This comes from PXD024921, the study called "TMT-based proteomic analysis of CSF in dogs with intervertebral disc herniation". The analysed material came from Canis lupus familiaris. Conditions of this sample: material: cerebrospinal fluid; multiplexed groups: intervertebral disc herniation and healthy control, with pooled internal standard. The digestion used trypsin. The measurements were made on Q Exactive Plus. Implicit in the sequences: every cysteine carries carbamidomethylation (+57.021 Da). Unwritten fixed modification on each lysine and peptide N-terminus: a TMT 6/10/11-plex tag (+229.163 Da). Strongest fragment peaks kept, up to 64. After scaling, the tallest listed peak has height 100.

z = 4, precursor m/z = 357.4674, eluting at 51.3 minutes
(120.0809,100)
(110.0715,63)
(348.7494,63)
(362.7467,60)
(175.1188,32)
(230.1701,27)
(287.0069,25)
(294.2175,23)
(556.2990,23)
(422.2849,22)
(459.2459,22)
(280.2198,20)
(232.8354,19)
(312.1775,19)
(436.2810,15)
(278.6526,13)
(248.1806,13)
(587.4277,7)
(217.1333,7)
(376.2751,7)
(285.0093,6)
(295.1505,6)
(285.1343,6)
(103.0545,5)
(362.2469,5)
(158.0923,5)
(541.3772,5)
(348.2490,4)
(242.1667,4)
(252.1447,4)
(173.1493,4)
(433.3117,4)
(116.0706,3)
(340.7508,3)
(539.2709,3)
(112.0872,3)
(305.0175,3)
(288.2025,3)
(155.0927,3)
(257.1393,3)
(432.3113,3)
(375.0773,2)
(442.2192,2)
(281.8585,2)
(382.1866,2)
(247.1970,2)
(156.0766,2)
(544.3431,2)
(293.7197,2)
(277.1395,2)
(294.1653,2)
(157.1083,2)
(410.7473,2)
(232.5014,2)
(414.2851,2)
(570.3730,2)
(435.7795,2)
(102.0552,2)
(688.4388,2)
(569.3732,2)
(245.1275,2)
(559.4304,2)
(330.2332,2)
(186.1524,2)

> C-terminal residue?
Arginine, written R.

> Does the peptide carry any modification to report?
No, nothing to report.

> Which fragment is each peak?
- 175.1188: y_1
- 312.1775: y_2
- 459.2459: y_3
- 556.2990: y_4
- 278.6526: y_4^2
- 587.4277: b_1
- 294.2175: b_1^2
- 362.7467: b_2^2
- 242.1667: b_2^3
- 436.2810: b_3^2
- 157.1083: y_1-H2O
- 158.0923: y_1-NH3
- 294.1653: y_2-H2O
- 295.1505: y_2-NH3
- 442.2192: y_3-NH3
- 539.2709: y_4-NH3
- 559.4304: a_1
- 217.1333: FP-CO internal
- 245.1275: FP internal
- 257.1393: HF-CO internal
- 285.1343: HF internal
- 382.1866: HFP internal
- 110.0715: imm H
- 112.0872: imm R-NH3
- 120.0809: imm F
- 230.1701: intact tag

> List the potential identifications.
1) KHFPFHR (confidence 0.99)

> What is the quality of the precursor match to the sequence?
m/z calculated: 357.4673. Resulting error: +0.4 ppm.

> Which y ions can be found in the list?
y1, y2, y3 and y4.

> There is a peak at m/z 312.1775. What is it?
That peak, m/z 312.1775, is y_2: the last 2 residues (HR), charge 1+.

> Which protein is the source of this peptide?
Histidine-rich glycoprotein (FETUB, A0A8C0NY37), residues 591 to 597 (not unique: other genes encoding it, 2).